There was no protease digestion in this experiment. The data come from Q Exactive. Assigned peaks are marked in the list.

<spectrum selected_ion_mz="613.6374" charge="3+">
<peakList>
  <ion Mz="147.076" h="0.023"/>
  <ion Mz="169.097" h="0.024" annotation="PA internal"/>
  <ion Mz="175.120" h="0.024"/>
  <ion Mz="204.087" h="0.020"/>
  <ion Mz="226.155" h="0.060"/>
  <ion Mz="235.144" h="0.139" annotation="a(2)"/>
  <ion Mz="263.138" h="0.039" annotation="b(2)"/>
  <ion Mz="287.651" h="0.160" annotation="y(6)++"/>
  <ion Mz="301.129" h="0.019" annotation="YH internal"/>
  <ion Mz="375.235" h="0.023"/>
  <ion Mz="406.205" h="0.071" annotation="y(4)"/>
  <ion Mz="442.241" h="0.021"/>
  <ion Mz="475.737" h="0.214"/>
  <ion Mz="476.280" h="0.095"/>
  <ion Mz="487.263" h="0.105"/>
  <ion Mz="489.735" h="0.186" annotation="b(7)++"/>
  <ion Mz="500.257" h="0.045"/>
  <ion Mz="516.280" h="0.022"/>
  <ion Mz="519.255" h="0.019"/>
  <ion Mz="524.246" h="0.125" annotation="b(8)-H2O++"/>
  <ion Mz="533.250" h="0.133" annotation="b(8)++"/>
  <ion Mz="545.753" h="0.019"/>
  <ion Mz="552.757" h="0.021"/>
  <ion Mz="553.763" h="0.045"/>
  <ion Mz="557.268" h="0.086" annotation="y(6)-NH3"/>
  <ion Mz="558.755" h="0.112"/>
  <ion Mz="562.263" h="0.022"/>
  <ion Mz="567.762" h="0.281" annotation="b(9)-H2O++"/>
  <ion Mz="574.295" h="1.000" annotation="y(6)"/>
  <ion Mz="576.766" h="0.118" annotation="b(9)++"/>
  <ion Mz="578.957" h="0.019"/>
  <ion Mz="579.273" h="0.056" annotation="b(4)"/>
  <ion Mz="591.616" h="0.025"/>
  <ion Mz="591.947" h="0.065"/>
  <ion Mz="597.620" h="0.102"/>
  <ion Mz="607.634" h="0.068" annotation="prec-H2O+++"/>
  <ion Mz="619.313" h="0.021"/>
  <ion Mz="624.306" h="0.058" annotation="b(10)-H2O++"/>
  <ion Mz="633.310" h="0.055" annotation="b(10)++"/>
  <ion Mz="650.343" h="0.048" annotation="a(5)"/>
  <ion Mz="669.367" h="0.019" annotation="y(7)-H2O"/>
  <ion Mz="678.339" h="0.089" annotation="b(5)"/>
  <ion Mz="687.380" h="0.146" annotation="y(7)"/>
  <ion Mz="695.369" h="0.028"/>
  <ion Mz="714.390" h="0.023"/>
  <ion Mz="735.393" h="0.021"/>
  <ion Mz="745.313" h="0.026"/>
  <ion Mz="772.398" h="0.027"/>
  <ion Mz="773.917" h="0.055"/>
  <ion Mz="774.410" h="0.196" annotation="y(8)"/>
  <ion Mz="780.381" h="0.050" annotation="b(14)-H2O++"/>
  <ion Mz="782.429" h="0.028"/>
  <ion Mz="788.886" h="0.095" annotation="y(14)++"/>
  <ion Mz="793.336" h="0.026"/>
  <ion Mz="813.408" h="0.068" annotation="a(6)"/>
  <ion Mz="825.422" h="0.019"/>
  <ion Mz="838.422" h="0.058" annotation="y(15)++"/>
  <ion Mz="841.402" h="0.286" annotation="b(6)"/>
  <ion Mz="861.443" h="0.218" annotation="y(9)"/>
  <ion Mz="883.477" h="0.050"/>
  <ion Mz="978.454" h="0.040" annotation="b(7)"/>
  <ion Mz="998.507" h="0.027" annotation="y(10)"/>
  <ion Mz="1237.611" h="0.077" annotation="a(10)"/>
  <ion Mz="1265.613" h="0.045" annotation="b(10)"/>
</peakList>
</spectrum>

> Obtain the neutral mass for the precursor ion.
Subtract 1.00728 from the m/z and multiply the result by 3: 1837.890 Da.

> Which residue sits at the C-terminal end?
Serine, symbol S.

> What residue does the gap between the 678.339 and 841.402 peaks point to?
It works out to 163.063, which fits tyrosine (Y) (residue mass 163.063).

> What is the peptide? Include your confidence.
YVC[Carbamidomethyl]RVYHSSLPASGRS
Probability: 0.99